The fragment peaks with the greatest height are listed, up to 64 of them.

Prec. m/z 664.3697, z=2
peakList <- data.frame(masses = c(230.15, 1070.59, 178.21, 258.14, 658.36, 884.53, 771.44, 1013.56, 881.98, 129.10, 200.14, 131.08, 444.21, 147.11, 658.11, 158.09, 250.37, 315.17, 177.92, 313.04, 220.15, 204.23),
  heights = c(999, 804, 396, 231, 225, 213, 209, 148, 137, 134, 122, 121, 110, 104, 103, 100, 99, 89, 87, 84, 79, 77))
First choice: (+57.02)-TVGELIQNQIR (0.60); or other (0.40)
Neutral mass: 1326.725 Da
Peak annotations: 230.15 a2, 1070.59 y9, 258.14 b2, 658.36 y5, 884.53 y7, 771.44 y6, 1013.56 y8, 131.08 a1, 444.21 b4, 158.09 y1-NH3, 315.17 b3

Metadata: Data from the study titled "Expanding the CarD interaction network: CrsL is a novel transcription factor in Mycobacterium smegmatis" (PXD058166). The sample analysed here came from Mycolicibacterium smegmatis. The protease used was trypsin. The spectra come from Orbitrap Fusion Lumos, and fragmentation was by HCD.